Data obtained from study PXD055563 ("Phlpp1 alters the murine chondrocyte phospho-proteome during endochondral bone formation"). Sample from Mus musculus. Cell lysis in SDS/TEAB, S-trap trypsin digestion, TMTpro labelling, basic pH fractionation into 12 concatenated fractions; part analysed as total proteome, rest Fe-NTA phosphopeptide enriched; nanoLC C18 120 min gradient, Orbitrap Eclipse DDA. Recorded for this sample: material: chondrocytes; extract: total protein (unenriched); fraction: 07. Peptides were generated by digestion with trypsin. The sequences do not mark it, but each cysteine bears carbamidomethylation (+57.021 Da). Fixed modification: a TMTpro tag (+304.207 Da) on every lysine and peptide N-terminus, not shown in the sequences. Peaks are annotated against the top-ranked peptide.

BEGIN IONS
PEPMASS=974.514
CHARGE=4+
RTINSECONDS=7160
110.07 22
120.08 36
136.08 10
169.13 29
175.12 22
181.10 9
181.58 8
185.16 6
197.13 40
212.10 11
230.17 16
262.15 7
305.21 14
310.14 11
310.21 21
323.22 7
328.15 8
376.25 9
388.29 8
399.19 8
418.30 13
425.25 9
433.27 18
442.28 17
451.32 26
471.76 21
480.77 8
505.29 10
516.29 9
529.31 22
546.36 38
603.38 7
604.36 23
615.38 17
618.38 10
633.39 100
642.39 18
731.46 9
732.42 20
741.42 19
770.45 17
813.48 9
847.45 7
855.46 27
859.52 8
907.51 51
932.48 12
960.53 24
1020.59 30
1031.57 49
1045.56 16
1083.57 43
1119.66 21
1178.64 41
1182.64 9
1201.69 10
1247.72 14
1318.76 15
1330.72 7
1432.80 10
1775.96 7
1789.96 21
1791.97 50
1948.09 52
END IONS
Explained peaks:
mz,ion
175.12,y1 +R
442.28,y4 +PGL
529.31,y5 +S
642.39,y6 +L
770.45,y7 +Q
907.51,y8 +H
1020.59,y9 +I
1119.66,y10 +V
1247.72,y11 +Q
1318.76,y12 +A
1432.80,y13 +N
433.27,b1 +Q
546.36,b2 +L
633.39,b3 +S
960.53,b6 +PTE
1031.57,b7 +A
1178.64,b8 +F
425.25,y4-NH3
615.38,b3-H2O
813.48,b5-H2O
169.13,int. PV-CO
197.13,int. PV
310.14,int. PTE-H2O
310.21,int. PVL
328.15,int. PTE
399.19,int. PTEA
110.07,imm H
120.08,imm F
305.21,cleaved tag
Rank 1: QLSPTEAFPVLVGDMDNSGSLNAQVIHQLSPGLR - 99%
Modified residues: only the fixed ones | Molecular formula: C164[13C]7H277N45[15N]2O54S | Intensity explained: 58% | Bonds covered: 17 of 33 | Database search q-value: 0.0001 | Protein: Mitochondrial import receptor subunit TOM40 homolog (Tomm40, Q9QYA2) | Observed mass: 3894.027 Da | Residues whose order the peaks leave open: P4-E6, P9-L21, P31-L33